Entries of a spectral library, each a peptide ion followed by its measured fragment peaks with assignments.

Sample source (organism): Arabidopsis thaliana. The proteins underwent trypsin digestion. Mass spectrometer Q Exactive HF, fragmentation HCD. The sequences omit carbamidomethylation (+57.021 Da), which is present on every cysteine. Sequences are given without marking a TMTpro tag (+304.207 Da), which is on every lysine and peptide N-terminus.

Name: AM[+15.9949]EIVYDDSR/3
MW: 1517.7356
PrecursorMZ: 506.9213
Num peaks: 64
102.0554 270 immonium E
110.0717 132
112.0874 63 immonium R-17
115.0870 44
116.0709 51
120.0811 278
136.0758 569 immonium Y
158.0925 138 y1-17
175.1192 296 y1
185.1651 30
195.0767 30
197.1287 107
203.0663 31 DS internal
213.0869 30
216.1507 29
219.4025 62
230.1706 150
232.1119 50
232.1774 32
235.1446 69
244.1410 34 y2-18
245.1248 101 y2-17
262.1510 999 y2
271.1075 55
281.1772 48
294.6687 264
305.2144 203 tag ion
321.2093 125
326.6688 69
328.2084 87
337.2143 36
348.2569 68 a1
360.1509 39 y3-17
376.2516 700 b1
377.1777 249 y3
388.2873 70
394.1242 40 YDD internal
406.2616 46
420.2393 36
434.2567 40
436.2305 58
450.2504 32
451.3198 366
459.2883 122 b2-64
475.1774 33 y4-17
492.2046 136 y4
522.3560 29
523.2874 395 b2
535.3057 29
560.3367 96
564.4033 91
588.3316 301 b3-64
620.2924 54
624.3342 144 a3
638.2442 30 y5-17
638.3053 73
652.3295 755 b3
655.2682 420 y5
701.4152 55 b4-64
737.4224 38 a4
754.3363 399 y6
765.4134 111 b4
801.3737 35
867.4286 31 y7
ID confidence: 99%